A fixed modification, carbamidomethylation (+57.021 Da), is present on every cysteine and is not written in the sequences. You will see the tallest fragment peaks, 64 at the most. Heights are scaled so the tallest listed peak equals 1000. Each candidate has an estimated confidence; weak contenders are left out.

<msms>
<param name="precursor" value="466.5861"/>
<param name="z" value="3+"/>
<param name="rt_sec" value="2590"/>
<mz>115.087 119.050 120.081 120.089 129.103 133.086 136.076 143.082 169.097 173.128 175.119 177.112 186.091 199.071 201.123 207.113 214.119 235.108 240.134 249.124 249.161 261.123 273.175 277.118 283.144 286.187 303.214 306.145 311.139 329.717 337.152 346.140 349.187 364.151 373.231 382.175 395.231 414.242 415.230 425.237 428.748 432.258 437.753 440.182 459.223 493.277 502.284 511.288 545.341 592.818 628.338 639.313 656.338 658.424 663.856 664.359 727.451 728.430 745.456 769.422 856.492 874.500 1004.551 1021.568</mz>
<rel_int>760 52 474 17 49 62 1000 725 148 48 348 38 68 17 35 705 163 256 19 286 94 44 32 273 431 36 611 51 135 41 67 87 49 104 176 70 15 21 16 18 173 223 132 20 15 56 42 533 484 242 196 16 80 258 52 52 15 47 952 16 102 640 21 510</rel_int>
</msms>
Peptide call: AAAYFESLLEKR [99%]
Modifications: none
Theoretical neutral mass: 1396.7351 Da
Share of listed intensity explained: 93%
Bonds covered: 11 of 11
Organism: Homo sapiens
Measured neutral mass: 1396.736 Da
Matched peaks:
- a2, 115.087
- imm(F), 120.081
- imm(Y), 136.076
- b2, 143.082
- internal SL-CO, 173.128
- y1, 175.119
- internal SL, 201.123
- internal AY-CO, 207.113
- b3, 214.119
- internal AY, 235.108
- internal FE-CO, 249.124
- y4 2+, 273.175
- internal FE, 277.118
- internal YF-CO, 283.144
- y2-NH3, 286.187
- y2, 303.214
- internal AAY, 306.145
- internal YF, 311.139
- y5 2+, 329.717
- internal FES-H2O, 346.140
- internal FES, 364.151
- y6 2+, 373.231
- internal AYF, 382.175
- y3-H2O, 414.242
- y3-NH3, 415.230
- y7-H2O 2+, 428.748
- y3, 432.258
- y7 2+, 437.753
- internal YFE, 440.182
- y8-H2O 2+, 502.284
- y8 2+, 511.288
- y4, 545.341
- y9 2+, 592.818
- y10 2+, 628.338
- y5, 658.424
- y11 2+, 663.856
- y11 2+ isotope, 664.359
- y6-H2O, 727.451
- y6-NH3, 728.430
- y6, 745.456
- y7-H2O, 856.492
- y7, 874.500
- y8-NH3, 1004.551
- y8, 1021.568

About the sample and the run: Species: Homo sapiens. Peptide fragmentation: HCD.